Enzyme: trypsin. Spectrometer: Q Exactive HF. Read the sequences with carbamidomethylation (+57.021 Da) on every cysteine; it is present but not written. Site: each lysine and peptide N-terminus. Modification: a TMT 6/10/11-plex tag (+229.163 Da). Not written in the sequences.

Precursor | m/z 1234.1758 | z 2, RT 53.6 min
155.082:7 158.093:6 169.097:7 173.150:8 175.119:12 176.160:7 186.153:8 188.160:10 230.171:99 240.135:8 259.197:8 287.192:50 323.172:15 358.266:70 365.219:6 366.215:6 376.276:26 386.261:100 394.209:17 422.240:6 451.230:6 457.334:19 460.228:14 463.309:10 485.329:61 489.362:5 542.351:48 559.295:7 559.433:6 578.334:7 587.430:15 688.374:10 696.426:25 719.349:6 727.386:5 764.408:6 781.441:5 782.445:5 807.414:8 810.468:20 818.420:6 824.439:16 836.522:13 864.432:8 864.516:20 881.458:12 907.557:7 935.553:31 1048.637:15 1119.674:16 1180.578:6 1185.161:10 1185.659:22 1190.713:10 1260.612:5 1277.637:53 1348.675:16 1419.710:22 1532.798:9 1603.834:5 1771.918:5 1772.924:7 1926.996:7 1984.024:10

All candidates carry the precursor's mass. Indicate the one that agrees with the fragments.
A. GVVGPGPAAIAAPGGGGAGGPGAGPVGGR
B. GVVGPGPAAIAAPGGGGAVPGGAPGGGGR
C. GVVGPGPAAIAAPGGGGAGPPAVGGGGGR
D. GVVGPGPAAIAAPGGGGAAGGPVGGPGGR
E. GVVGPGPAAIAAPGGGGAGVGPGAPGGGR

Answer: C
Matched fragment ions of the b and y series: 20 for A, 19 for B, 23 for C, 19 for D and 20 for E.

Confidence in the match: 0.99
Matched peaks:
175.119  y1
460.228  y6
559.295  y7
727.386  y9
824.439  y10
881.458  y11
1180.578  y16
1277.637  y17
1348.675  y18
1419.710  y19
1532.798  y20
1603.834  y21
1771.918  y23
287.192  b1
386.261  b2
485.329  b3
542.351  b4
696.426  b6
864.516  b8
935.553  b9
1048.637  b10
1119.674  b11
1190.713  b12
158.093  y1-17
807.414  y10-17
864.432  y11-17
1260.612  y17-17
259.197  a1
358.266  a2
457.334  a3
836.522  a8
907.557  a9
155.082  GP internal
169.097  PA internal
240.135  PAA internal
323.172  PGPA internal
365.219  PPAV internal
394.209  PGPAA internal
422.240  PPAVG internal
230.171  intact tag
1772.924  y23 isotope